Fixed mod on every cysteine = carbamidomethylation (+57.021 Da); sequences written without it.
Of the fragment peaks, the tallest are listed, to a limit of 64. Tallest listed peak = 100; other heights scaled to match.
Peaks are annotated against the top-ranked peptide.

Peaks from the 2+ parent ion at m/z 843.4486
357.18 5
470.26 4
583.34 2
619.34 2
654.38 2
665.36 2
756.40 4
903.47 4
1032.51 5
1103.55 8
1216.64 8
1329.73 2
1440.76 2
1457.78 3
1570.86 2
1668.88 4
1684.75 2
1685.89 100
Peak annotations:
619.34	y4
756.40	y5 +H
903.47	y6 +F
1032.51	y7 +E
1103.55	y8 +A
1216.64	y9 +L
1329.73	y10 +I
665.36	y10^2+
1457.78	y11 +Q
1570.86	y12 +L
357.18	b3 +DLQ
470.26	b4 +I
583.34	b5 +L
654.38	b6 +A
1440.76	y11-NH3
1685.89	precursor
Suggested sequence: DLQILAEFHEK(+86.04)TR (prob. 0.85)
Mods: hydroxyisobutyrylation on K11; Molecular formula: C75H120N20O24; Calculated mass: 1684.8784 Da; Error: +2.5 ppm; Explained intensity: 97%; Bond coverage: 9 of 12; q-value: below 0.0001; Residues whose order the peaks leave open: E10-R13

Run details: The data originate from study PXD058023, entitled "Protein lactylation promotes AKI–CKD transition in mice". Organism: Mus musculus. The sample: material: kidney. Digest: trypsin. The instrument in this experiment was timsTOF Pro. Multiply charged fragments may be listed at their singly charged m/z, since the data were charge-deconvoluted.